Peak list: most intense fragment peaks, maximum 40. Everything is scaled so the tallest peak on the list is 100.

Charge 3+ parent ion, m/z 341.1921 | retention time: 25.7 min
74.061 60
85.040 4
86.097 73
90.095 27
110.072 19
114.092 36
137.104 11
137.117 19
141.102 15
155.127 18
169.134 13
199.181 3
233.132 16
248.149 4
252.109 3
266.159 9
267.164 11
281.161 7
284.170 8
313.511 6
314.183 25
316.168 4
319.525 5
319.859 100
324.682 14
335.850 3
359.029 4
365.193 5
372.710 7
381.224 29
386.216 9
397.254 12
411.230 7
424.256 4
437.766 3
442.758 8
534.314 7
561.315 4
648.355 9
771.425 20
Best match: M[Oxidation]IINHIEK[Label:13C(6)15N(2)] [secure]
Chemical formula: C38[13C]6H76N10[15N]2O13S
Theoretical neutral mass: 1020.5518 Da
Explained intensity: 56%
Bond coverage: 7 of 7
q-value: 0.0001
Taxon: Drosophila melanogaster
Fragment assignments:
86.097 imm. L/I
110.072 imm. H
137.117 y(1)-H2O
155.127 y(1)
233.132 a(2)
266.159 y(2)-H2O
284.170 y(2)
316.168 y(5)-NH3++
319.859 precursor-CH4SO+++
324.682 y(5)++
365.193 int(INH)
372.710 y(6)-NH3++
381.224 y(6)++
397.254 y(3)
424.256 b(4)-CH4SO
437.766 y(7)++
534.314 y(4)
561.315 b(5)-CH4SO
648.355 y(5)

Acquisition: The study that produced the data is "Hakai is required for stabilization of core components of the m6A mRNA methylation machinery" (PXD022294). organism=Drosophila melanogaster. Recorded for this sample: strain: S2R+; material: cells; silac mix: Hakai knockdown (heavy) vs lacZ control knockdown (light), forward. The peptides result from digestion with trypsin. How were the spectra acquired? On Q Exactive Plus, using HCD.